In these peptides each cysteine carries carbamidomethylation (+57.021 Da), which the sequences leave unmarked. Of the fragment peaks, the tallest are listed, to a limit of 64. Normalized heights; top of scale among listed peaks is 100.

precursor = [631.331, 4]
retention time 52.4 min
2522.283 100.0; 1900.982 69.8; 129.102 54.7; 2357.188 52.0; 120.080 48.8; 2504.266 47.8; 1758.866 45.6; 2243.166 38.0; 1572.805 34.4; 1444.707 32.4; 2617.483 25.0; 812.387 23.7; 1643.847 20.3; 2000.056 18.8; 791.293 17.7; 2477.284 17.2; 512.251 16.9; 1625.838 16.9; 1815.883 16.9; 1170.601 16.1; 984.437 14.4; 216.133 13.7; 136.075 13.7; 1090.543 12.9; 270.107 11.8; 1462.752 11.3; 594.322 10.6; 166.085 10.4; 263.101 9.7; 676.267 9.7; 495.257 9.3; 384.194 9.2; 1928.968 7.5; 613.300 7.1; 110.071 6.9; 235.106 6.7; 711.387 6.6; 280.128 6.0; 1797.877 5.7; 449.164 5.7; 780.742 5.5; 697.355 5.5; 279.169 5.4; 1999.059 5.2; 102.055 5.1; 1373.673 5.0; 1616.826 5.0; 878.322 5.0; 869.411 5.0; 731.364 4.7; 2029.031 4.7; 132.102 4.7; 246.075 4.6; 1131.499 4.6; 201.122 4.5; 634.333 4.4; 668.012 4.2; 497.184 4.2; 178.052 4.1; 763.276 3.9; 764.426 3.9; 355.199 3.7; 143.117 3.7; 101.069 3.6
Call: RMGESDDSILRLAKADGIVSKNF (99%)
Molecular formula: C107H180N32O36S
Explained intensity: 61%
Backbone bonds with an ion: 13 of 22
Measured neutral mass: 2521.295 Da
Order taken from the database: R1-D6, I9-L12, S20-K21
Assigned peaks: [(166.085, "y1"), (280.128, "y2"), (495.257, "y4"), (594.322, "y5"), (764.426, "y7"), (676.267, "b6"), (791.293, "b7"), (878.322, "b8"), (1373.673, "b12"), (1444.707, "b13"), (1572.805, "b14"), (1643.847, "b15"), (1758.866, "b16"), (1815.883, "b17"), (1928.968, "b18"), (2243.166, "b21"), (2357.188, "b22"), (263.101, "y2-NH3"), (1625.838, "b15-H2O"), (1797.877, "b17-H2O"), (1170.601, "b22-NH3 2+"), (1900.982, "a18"), (2522.283, "precursor"), (201.122, "internal SI"), (216.133, "internal SK"), (102.055, "imm(E)"), (120.080, "imm(F)")]

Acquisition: Organisms in this study: Homo sapiens and Mus musculus. Proteolytic digestion was not part of the sample preparation. The measurements were made on Q Exactive.